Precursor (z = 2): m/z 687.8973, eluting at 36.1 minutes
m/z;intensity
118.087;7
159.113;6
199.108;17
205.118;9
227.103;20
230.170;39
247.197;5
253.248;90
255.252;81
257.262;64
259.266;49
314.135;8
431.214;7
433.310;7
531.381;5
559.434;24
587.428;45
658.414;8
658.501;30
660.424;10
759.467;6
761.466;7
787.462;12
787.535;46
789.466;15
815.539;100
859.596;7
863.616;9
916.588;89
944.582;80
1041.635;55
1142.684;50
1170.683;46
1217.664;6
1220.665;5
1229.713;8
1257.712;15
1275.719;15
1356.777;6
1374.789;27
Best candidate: [TMT6plex]-K[TMT6plex]VEEPESV
Certainty: 98%
Also possible: n/a
Mods: a TMT 6/10/11-plex tag on the N-terminus and a TMT 6/10/11-plex tag on K1
Molecular formula: C55[13C]8H105N11[15N]2O20
Calculated monoisotopic mass: 1373.7808 Da
Precursor error: -0.5 ppm
Backbone bonds with an ion: 6 of 7
Stretches of unproven order: V2-E3
Fragment matches: {"y1": 118.09, "int EP-28": 199.11, "y2": 205.12, "int EP": 227.10, "tag ion": 230.17, "int PES": 314.14, "y4": 431.21, "a1": 559.43, "b1": 587.43, "a2": 658.50, "b3": 815.54, "a4": 916.59, "b4": 944.58, "b5": 1041.64, "a6": 1142.68, "b6": 1170.68, "a7": 1229.71, "b7": 1257.71, "prec": 1374.79}

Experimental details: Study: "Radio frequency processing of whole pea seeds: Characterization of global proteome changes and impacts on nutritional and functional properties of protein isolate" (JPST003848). Taxon: Lathyrus oleraceus subsp. oleraceus. Sample details: material: seed protein isolate. Proteolysis was carried out with trypsin. The mass spectrometer was Q Exactive.